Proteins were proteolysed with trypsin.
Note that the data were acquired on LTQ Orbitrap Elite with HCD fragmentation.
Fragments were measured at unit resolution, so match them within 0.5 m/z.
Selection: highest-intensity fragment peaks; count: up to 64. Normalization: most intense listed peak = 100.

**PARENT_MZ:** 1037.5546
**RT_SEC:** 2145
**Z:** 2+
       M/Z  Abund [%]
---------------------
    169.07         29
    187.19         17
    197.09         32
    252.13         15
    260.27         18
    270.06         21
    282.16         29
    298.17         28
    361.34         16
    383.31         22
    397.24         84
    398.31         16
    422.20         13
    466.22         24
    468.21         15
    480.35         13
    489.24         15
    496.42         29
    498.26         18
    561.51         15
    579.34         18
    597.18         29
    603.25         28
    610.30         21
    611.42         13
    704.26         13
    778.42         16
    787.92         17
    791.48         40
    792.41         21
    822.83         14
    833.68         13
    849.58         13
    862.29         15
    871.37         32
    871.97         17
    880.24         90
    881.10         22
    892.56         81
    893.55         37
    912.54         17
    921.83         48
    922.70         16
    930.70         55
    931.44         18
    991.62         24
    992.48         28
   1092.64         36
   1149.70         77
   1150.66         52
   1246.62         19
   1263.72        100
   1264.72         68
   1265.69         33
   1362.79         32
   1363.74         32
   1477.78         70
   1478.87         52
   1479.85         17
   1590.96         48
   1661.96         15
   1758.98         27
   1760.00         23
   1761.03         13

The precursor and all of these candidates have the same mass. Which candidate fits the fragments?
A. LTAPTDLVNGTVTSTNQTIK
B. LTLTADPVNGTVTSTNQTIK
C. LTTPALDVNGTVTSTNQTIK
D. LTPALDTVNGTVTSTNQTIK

Option C.

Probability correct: 0.99
Ion assignments: 187.19 = a2, 260.27 = y2, 298.17 = b3-H2O, 361.34 = y3, 466.22 = b5-H2O, 489.24 = y4, 579.34 = b6-H2O, 791.48 = y7, 792.41 = y7 13C, 880.24 = y17^2, 892.56 = y8, 893.55 = y8 13C, 930.70 = y18^2, 991.62 = y9, 1092.64 = y10, 1149.70 = y11, 1150.66 = y11 13C, 1246.62 = y12-NH3, 1263.72 = y12, 1264.72 = y12 13C, 1362.79 = y13, 1363.74 = y13 13C, 1477.78 = y14, 1478.87 = y14 13C, 1590.96 = y15, 1661.96 = y16, 1758.98 = y17, 1760.00 = y17 13C